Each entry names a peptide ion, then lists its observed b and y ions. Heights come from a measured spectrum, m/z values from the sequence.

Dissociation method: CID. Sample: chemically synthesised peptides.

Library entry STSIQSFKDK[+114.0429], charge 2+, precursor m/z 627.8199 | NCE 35
189.087	3	b2
261.156	16	y1
276.119	5	b3
376.183	18	y2
389.203	10	b4
433.722	10	y6++
440.232	2	b8++
490.264	7	y7++
497.746	1	b9++
504.278	34	y3
517.262	11	b5
533.780	45	y8++
584.304	5	y9++
604.294	11	b6
651.346	41	y4
738.378	100	y5
751.362	6	b7
866.437	63	y6
879.457	6	b8
979.521	13	y7
994.484	21	b9
1066.553	8	y8

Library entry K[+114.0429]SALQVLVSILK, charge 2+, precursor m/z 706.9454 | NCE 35
260.197	20	y2
330.177	17	b2
336.736	3	y6++
373.281	26	y3
386.271	12	y7++
401.214	27	b3
427.758	15	b7++
460.313	100	y4
477.293	14	b8++
506.842	24	y9++
514.298	32	b4
520.809	35	b9++
542.360	60	y10++
559.381	86	y5
577.351	74	b10++
585.876	5	y11++
633.893	45	b11++
642.357	48	b5
672.465	72	y6
741.425	40	b6
771.534	72	y7
854.509	42	b7
899.592	65	y8
953.578	90	b8
1012.677	67	y9
1040.610	34	b9
1083.714	81	y10
1153.694	38	b10
1170.746	24	y11
1266.778	32	b11

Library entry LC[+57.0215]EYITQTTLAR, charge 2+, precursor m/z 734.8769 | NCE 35
246.156	11	y2
274.122	20	b2
359.240	12	y3
403.165	29	b3
460.288	20	y4
561.336	41	y5
566.228	31	b4
598.320	2	y10++
678.335	18	y11++
679.312	43	b5
689.394	30	y6
780.360	9	b6
790.442	100	y7
903.526	41	y8
908.418	13	b7
1009.466	7	b8
1066.589	45	y9
1110.514	5	b9
1195.632	46	y10
1223.598	7	b10
1294.635	6	b11

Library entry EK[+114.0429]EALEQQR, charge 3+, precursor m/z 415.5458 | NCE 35
175.119	17	y1
186.598	1	b2++
216.122	11	y3++
251.119	4	b3++
280.643	34	y4++
286.637	6	b4++
303.178	28	y2
337.185	22	y5++
343.179	8	b5++
372.188	11	b2
372.704	8	y6++
407.701	18	b6++
431.236	95	y3
437.225	4	y7++
471.730	8	b7++
501.230	9	b3
535.759	8	b8++
558.294	6	y8++
560.279	100	y4
572.267	4	b4
673.363	6	y5
685.352	3	b5
814.394	1	b6

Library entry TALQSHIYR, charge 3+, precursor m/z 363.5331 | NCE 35
173.092	14	b2
338.182	5	y2
402.212	8	y6++
451.266	1	y3
458.754	100	y7++
494.272	16	y8++
675.357	3	y5

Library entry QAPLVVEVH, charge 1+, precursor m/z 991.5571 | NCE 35
384.188	4	y3
483.256	7	y4
582.325	6	y5
608.377	11	b6
737.419	22	b7
792.461	48	y7
836.488	100	b8
863.499	6	y8

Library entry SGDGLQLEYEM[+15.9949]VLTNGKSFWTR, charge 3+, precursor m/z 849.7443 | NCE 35
260.088	2	b3
317.109	3	b4
348.677	2	y5++
412.724	2	y6++
430.193	9	b5
441.235	2	y7++
462.246	5	y3
498.257	4	y8++
548.780	7	y9++
558.252	6	b6
605.322	7	y10++
609.314	6	y4
654.857	6	y11++
671.336	12	b7
696.346	9	y5
728.374	13	y12++
792.896	16	y13++
800.378	12	b8
824.441	9	y6
874.427	33	y14++
881.463	2	y7
926.443	4	b17++
938.949	61	y15++
963.442	8	b9
969.959	5	b18++
995.506	100	y8
1043.494	5	b19++
1059.520	98	y17++
1092.484	3	b10
1096.553	5	y9
1116.062	6	y18++
1136.533	7	b20++
1144.573	13	y19++
1187.057	15	b21++
1202.086	6	y20++
1209.637	8	y10
1230.597	4	y21++
1239.520	2	b11
1308.706	2	y11
1338.588	3	b12
1451.672	2	b13
1455.741	3	y12
1552.720	5	b14